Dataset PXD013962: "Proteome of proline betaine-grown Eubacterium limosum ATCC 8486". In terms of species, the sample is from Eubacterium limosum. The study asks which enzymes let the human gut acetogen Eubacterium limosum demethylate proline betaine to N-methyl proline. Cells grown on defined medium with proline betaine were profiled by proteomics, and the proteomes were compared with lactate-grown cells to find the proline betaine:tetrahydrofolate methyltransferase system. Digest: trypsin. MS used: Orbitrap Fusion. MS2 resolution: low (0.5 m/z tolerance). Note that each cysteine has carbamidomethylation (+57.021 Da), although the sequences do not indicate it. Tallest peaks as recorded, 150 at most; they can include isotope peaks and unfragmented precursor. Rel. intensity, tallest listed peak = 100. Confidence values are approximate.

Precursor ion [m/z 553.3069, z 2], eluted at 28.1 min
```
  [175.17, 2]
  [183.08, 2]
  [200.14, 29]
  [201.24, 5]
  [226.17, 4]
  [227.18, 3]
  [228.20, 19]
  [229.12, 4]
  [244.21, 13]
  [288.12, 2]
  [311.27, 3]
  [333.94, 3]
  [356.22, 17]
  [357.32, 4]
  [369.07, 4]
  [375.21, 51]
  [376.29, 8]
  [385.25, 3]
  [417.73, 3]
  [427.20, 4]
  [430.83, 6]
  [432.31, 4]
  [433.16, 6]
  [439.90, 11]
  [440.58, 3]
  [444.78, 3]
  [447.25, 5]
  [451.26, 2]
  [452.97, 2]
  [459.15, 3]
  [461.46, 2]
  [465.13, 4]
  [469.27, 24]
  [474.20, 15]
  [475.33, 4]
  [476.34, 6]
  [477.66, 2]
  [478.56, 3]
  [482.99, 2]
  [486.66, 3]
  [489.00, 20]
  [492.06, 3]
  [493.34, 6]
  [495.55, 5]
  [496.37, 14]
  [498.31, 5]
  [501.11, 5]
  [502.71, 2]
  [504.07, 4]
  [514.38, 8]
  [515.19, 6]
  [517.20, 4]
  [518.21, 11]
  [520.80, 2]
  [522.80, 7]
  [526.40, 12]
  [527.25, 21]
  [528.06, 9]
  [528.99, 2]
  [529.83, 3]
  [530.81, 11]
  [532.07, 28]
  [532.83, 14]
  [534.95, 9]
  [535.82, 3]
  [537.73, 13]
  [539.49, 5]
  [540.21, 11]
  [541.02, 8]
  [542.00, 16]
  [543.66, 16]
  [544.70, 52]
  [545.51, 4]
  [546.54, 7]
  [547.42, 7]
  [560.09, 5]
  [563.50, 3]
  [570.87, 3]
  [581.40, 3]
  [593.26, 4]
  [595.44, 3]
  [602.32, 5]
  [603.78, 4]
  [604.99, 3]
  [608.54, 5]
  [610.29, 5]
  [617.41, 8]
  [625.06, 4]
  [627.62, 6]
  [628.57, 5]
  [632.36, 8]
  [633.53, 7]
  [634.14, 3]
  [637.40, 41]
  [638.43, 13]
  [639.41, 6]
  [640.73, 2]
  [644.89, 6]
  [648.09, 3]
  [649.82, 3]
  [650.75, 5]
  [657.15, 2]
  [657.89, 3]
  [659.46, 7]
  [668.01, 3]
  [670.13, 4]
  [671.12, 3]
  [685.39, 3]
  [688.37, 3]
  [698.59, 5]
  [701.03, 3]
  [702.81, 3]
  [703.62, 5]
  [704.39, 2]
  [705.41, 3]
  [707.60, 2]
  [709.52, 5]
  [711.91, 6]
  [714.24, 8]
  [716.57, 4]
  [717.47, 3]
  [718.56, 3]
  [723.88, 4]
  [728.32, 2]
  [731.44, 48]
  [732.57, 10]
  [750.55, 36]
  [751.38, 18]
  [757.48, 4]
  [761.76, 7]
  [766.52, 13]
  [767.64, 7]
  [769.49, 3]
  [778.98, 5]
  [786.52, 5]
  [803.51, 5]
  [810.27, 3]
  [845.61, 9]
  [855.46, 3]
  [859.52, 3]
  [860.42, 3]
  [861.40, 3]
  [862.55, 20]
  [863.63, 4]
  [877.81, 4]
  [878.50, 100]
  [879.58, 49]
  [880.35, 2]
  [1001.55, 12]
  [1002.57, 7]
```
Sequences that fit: {"NIQLYVMPK": "very strong"}
Molecular formula: C51H84N12O13S
Calculated monoisotopic mass: 1104.6002 Da
Share of listed intensity explained: 47%
Cleavages seen: 7 of 8
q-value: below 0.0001
Residues the ladder does not order: P8-K9
Peak assignments: 878.50 -> y7; 544.70 -> precursor-H2O^2; 375.21 -> y3; 879.58 -> y7 13C; 731.44 -> b6; 637.40 -> y5; 750.55 -> y6; 200.14 -> a2; 469.27 -> b4; 862.55 -> b7; 228.20 -> b2; 751.38 -> y6 13C; 356.22 -> b3; 474.20 -> y4; 496.37 -> y8^2; 638.43 -> y5 13C; 244.21 -> y2; 439.90 -> y7^2; 732.57 -> b6 13C; 632.36 -> b5; 376.29 -> y3 13C; 475.33 -> y4 13C; 863.63 -> b7 13C; 451.26 -> b4-H2O